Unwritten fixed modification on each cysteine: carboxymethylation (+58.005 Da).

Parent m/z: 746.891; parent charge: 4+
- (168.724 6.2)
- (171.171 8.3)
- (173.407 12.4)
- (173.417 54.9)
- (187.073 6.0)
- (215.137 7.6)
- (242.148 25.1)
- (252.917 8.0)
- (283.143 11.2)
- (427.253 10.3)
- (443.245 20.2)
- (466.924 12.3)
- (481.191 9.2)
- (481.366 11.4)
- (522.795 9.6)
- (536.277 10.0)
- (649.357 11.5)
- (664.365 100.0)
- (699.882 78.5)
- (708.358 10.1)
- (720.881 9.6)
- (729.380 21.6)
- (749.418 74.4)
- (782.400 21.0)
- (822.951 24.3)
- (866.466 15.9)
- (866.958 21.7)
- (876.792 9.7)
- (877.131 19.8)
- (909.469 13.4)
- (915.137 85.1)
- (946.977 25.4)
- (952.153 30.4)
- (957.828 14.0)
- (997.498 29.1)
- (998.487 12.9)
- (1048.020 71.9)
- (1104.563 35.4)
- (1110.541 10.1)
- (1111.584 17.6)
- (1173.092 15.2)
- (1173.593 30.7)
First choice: LQDGLLHITTCSFVAPWNSLSLAQRR 0.99
Chemical formula: C132H210N38O39S
Explained intensity: 70%
Backbone bonds with an ion: 15 of 25
Protein: Metalloproteinase inhibitor 1 (TIMP1, P01033)
Taxon: Homo sapiens
Neutral mass: 2983.535 Da
What each peak is:
215.137 → y5(3+)
522.795 → y9(2+)
664.365 → y11(2+) +PW
443.245 → y11(3+)
699.882 → y12(2+) +A
466.924 → y12(3+)
749.418 → y13(2+) +V
822.951 → y14(2+) +F
866.466 → y15(2+) +S
946.977 → y16(2+) +C
997.498 → y17(2+) +T
1048.020 → y18(2+) +T
1104.563 → y19(2+) +I
1173.092 → y20(2+) +H
782.400 → y20(3+)
876.792 → y23(3+) +GLL
915.137 → y24(3+) +D
957.828 → y25(3+) +Q
242.148 → b2 +LQ
877.131 → y23(3+)+i
1173.593 → y20(2+)+i

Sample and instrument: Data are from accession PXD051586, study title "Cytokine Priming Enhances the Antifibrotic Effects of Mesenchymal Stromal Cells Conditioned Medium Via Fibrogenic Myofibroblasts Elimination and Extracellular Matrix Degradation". Sample: Homo sapiens. The study tests whether conditioned medium from human adipose-derived mesenchymal stromal cells promotes fibrosis resolution in vitro, and whether cytokine priming of the cells enhances this effect. The secreted proteome of resting and cytokine-primed stromal cell conditioned medium from four donors was profiled by label-free LC-MS/MS. The sample: strain: adipose-derived mesenchymal stromal cells; material: conditioned medium; treatment: none (resting); extract: proteins retained on 3 kDa filter. The digestion used trypsin. Which instrument? Orbitrap Fusion.